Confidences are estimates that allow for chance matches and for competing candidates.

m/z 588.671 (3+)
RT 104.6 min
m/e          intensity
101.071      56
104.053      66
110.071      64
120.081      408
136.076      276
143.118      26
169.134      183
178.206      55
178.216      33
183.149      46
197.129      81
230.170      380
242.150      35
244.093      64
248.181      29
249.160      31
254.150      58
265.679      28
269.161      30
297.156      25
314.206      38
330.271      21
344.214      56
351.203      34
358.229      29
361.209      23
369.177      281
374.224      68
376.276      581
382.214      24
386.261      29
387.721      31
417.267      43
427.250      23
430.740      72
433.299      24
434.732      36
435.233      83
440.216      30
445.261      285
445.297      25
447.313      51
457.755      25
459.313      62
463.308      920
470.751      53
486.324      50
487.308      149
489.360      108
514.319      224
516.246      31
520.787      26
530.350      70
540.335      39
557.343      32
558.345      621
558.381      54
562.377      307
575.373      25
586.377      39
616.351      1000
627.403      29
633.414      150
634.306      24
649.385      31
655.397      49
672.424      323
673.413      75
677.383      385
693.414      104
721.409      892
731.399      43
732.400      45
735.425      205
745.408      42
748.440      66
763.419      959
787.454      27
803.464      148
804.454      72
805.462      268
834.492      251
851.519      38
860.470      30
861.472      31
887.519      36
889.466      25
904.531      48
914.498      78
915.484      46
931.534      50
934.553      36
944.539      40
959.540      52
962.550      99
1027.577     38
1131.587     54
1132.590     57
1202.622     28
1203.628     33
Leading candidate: (+229.16)-GSLEFPVGDAVSK(+229.16) (confidence 99%)
PTMs: a TMT 6/10/11-plex tag on the N-terminus and a TMT 6/10/11-plex tag on K13
Molecular formula: C74[13C]8H132N16[15N]2O24
Explained intensity: 52%
Backbone bonds with an ion: 11 of 12
Protein: C4a anaphylatoxin (A0ABI7YU38)
Species: Felis catus
Residues the ladder does not order: G1-S2
Assigned peaks: 376.276 y1 +K(+229.16) | 463.308 y2 +S | 562.377 y3 +V | 633.414 y4 +A | 748.440 y5 +D | 805.462 y6 +G | 904.531 y7 +V | 374.224 b2 +(+229.16)-GS | 487.308 b3 +L | 616.351 b4 +E | 763.419 b5 +F | 860.470 b6 +P | 959.540 b7 +V | 1131.587 b9 +GD | 1202.622 b10 +A | 445.297 y2-H2O | 787.454 y6-H2O | 745.408 b5-H2O | 459.313 a3 | 735.425 a5 | 169.134 int PV-CO | 197.129 int PV | 244.093 int GDA | 254.150 int PVG | 369.177 int PVGD | 440.216 int PVGDA | 120.081 imm. F | 230.170 tag ion | 861.472 b6 isotope | 1132.590 b9 isotope | 1203.628 b10 isotope

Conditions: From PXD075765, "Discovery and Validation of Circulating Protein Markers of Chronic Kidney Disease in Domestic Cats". The sample was obtained from Felis catus. The study sought serum protein biomarkers for early detection of chronic kidney disease in domestic cats. Serum from cats with chronic kidney disease and healthy control cats was profiled by shotgun proteomics in two independent cohorts. Enzyme used for proteolysis: trypsin. The mass spectrometer used for acquisition was Orbitrap Fusion Lumos.